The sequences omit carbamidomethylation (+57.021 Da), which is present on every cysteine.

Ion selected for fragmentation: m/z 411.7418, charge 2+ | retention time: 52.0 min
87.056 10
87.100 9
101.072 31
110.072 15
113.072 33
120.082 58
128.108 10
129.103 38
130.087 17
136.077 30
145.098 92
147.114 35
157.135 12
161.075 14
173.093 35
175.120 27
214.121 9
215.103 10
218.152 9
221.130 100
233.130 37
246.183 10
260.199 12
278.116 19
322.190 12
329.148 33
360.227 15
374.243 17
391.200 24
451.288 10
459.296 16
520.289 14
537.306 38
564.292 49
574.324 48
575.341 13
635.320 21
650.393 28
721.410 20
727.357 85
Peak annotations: imm. N 87.056; y(1)-H2O 129.103; y(1)-NH3 130.087; imm. Y 136.077; a(2) 145.098; y(1) 147.114; b(2) 173.093; y(2) 260.199; y(3) 374.243; internal IYN 391.200; y(4) 537.306; y(5) 650.393
Candidates:
1. TAIYNLK (prob. 99%)
Chemical formula: C38H63N9O11 | Precursor mass error: +5.3 ppm | Explained intensity: 34% | Cleavages seen: 5 of 6 | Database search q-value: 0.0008 | Protein: 1110059p08rik-like protein (732946, Q1HQ07) | Protein positions: 292-298 | Residues whose order the peaks leave open: T1-A2

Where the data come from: The sample was prepared from Bombyx mori. Conditions of this sample: material: whole animal; time: egg, freshly laid (white); stage: egg. The proteins underwent trypsin digestion. Recorded with HCD fragmentation (instrument: Orbitrap Exploris 480).